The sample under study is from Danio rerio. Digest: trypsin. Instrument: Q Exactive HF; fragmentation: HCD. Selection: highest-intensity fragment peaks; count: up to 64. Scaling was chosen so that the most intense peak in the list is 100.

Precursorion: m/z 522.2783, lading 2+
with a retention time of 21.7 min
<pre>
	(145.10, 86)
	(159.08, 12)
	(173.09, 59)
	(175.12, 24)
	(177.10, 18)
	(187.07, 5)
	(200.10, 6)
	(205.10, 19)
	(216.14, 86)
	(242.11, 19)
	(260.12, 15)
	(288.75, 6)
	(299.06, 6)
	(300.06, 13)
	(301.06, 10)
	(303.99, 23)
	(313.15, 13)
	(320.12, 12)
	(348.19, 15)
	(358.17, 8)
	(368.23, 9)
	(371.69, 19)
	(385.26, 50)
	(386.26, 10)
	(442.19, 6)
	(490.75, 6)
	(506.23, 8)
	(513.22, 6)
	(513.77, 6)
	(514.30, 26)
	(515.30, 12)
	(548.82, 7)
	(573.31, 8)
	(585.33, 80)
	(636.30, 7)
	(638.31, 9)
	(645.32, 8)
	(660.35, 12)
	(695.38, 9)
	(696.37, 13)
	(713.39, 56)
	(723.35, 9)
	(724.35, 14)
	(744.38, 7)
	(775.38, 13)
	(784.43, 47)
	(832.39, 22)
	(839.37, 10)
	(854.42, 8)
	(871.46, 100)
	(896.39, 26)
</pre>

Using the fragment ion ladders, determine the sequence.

The precursor appears at m/z 522.2783 with charge 2+; its neutral mass is 1042.542 Da.

The y series is read from the C-terminus and starts from water plus a proton (19.018):
y1 175.12: +156.10 = R
y3 385.26: +210.14 = a gap (could be L/I + P, in either order)
y4 514.30: +129.04 = E
y5 585.33: +71.03 = A
y6 713.39: +128.06 = Q
y7 784.43: +71.04 = A
y8 871.46: +87.03 = S
From the last y ion to the intact peptide (MH+): 172.09 = a gap (could be A + T, in either order)

b series, N-terminal residue first, counted from a proton (1.007):
b2 173.09: +172.08 = a gap (could be A + T, in either order)
b3 260.12: +87.03 = S

Sequence with mass gaps: {172.08}SAQAE{210.14}R.

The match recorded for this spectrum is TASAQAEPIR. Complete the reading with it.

172.08: TA, 172.085 by calculation
210.14: PI, 210.137 by calculation
Whole peptide: calculated 1042.541 Da, measured 1042.542.

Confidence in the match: 0.99
Fragment annotation: a2 145.10 | AS internal 159.08 | b2 173.09 | y1 175.12 | AQ internal 200.10 | b3-18 242.11 | b3 260.12 | b4-18 313.15 | y6-18(2+) 348.19 | ASAQ internal 358.17 | y3-17 368.23 | y3 385.26 | b5-17 442.19 | precursor-17(2+) 513.77 | y4 514.30 | y5 585.33 | y6-18 695.38 | y6-17 696.37 | y6 713.39 | y7 784.43 | y8 871.46